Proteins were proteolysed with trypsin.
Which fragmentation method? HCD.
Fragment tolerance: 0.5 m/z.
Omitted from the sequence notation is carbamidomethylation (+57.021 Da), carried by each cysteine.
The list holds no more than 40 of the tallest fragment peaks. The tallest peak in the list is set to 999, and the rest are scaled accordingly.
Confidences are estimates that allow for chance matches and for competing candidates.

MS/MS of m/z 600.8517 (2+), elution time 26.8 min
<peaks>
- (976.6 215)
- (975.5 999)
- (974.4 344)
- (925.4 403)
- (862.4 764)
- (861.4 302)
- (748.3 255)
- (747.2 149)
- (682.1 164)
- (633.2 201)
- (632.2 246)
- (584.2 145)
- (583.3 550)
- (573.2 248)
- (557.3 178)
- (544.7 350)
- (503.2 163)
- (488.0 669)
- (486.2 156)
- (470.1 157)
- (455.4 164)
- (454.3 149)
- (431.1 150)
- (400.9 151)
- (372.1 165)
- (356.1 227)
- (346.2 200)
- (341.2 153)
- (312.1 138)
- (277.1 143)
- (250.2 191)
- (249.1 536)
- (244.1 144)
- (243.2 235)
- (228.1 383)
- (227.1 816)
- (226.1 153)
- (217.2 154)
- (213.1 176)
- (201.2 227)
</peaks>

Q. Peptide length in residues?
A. 10 residues in total.

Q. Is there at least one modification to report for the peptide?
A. None.

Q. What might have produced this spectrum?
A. ILLNDETVKR, 99%

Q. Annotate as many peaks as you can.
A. 227.1 is b2; 488.0 is y8²⁺; 544.7 is y9²⁺; 974.4 is y8; 861.4 is y7; 632.2 is y5; 503.2 is y4; 486.2 is y4-NH3; 431.1 is y7²⁺; 454.3 is b4; 747.2 is y6; 312.1 is a3

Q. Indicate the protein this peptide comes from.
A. Cortical fragment-lytic enzyme (sleL, P37531), residues 185 to 194; number of other genes with the same peptide: 1.

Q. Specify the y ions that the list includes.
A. y4, y5, y6, y7, y8 and y9.

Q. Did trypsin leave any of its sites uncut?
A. The number of missed sites is 1: after K9.

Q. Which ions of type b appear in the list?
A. b2 and b4.